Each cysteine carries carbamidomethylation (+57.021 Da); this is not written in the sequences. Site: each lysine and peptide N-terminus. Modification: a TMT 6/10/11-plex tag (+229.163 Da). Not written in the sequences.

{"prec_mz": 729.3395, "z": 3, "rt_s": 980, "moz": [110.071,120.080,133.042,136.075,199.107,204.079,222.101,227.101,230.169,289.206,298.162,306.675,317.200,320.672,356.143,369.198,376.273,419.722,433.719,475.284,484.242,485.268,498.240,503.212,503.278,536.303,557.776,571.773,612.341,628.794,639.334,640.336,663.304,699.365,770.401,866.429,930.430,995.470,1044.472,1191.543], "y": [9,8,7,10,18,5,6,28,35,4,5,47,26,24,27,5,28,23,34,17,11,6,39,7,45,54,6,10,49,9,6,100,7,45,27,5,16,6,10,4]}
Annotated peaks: 376.273: y1 +K, 536.303: y2 +C, 699.365: y3 +Y, 770.401: y4 +A, 930.430: y5 +C, 1044.472: y6 +N, 1191.543: y7 +F, 317.200: b1 +S, 503.278: b2 +W, 640.336: b3 +H, 320.672: b3 2+, 369.198: b4 2+ +P, 866.429: b5 +E, 433.719: b5 2+, 995.470: b6 +E, 498.240: b6 2+, 571.773: b7 2+ +F, 628.794: b8 2+ +N, 485.268: b2-H2O, 289.206: a1, 475.284: a2, 612.341: a3, 199.107: int PE-CO, 227.101: int PE, 356.143: int PEE, 503.212: int PEEF, 110.071: immonium H, 120.080: immonium F, 133.042: immonium C(cam), 136.075: immonium Y, 230.169: intact tag
Proposed peptides:
- SWHPEEFNCAYCK, 0.99
Mods: only the fixed ones; Chemical formula: C92[13C]8H142N22[15N]2O27S2; Share of listed intensity explained: 86%; Backbone bonds with an ion: 12 of 12; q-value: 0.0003; Neutral mass: 2184.997 Da

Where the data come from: The peptides come from proteins digested with trypsin. For these spectra the fragmentation method was HCD.